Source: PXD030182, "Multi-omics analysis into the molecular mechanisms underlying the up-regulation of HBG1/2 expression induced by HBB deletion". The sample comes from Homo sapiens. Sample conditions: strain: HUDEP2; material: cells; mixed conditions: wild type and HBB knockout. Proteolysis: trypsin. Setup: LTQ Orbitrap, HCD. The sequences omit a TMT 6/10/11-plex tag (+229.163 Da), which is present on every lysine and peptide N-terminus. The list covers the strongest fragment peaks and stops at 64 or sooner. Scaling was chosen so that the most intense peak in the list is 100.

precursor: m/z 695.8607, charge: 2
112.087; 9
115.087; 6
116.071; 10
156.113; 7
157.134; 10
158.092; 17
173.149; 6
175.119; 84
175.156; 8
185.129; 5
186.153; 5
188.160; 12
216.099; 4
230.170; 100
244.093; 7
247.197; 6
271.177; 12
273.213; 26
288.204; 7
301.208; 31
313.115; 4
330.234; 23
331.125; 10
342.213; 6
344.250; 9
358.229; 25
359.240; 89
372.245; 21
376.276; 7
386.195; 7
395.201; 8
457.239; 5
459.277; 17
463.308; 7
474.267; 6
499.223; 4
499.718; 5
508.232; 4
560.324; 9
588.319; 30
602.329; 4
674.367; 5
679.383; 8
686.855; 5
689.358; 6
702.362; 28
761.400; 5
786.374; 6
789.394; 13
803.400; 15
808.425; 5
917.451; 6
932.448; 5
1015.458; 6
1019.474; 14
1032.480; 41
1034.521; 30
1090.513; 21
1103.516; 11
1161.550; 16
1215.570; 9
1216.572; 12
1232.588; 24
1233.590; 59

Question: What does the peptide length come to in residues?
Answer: It contains 11 residues.

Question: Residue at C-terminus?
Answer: Arginine (R)

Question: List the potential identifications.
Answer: AASENSQDALR, 0.99

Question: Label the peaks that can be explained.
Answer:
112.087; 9 R-17 immonium
115.087; 6 ?
116.071; 10 ?
156.113; 7 ?
157.134; 10 internal AL-28
158.092; 17 y1-17
173.149; 6 ?
175.119; 84 y1
175.156; 8 ?
185.129; 5 internal AL
186.153; 5 ?
188.160; 12 ?
216.099; 4 internal SQ
230.170; 100 intact tag
244.093; 7 internal EN
247.197; 6 ?
271.177; 12 y2-17
273.213; 26 a1
288.204; 7 y2
301.208; 31 b1
313.115; 4 internal SEN-18
330.234; 23 ?
331.125; 10 internal SEN
342.213; 6 y3-17
344.250; 9 a2
358.229; 25 ?
359.240; 89 y3
372.245; 21 b2
376.276; 7 ?
386.195; 7 ?
395.201; 8 ?
457.239; 5 y4-17
459.277; 17 b3
463.308; 7 ?
474.267; 6 y4
499.223; 4 ?
499.718; 5 ?
508.232; 4 ?
560.324; 9 a4
588.319; 30 b4
602.329; 4 y5
674.367; 5 a5
679.383; 8 ?
686.855; 5 precursor-18^2+
689.358; 6 y6
702.362; 28 b5
761.400; 5 a6
786.374; 6 y7-17
789.394; 13 b6
803.400; 15 y7
808.425; 5 ?
917.451; 6 b7
932.448; 5 y8
1015.458; 6 b8-17
1019.474; 14 y9
1032.480; 41 b8
1034.521; 30 ?
1090.513; 21 y10
1103.516; 11 b9
1161.550; 16 ?
1215.570; 9 ?
1216.572; 12 ?
1232.588; 24 ?
1233.590; 59 ?

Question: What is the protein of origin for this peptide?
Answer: DNA-binding protein Ikaros (IKZF1, Q13422), residues 440 to 450.

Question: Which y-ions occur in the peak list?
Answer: y1, y2, y3, y4, y5, y6, y7, y8, y9 and y10.

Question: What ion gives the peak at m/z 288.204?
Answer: The annotation at m/z 288.204 is y2, which stands for the last 2 residues (LR), charge 1+.

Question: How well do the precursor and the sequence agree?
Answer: The deviation from the calculated m/z of 695.8598 is +1.2 ppm.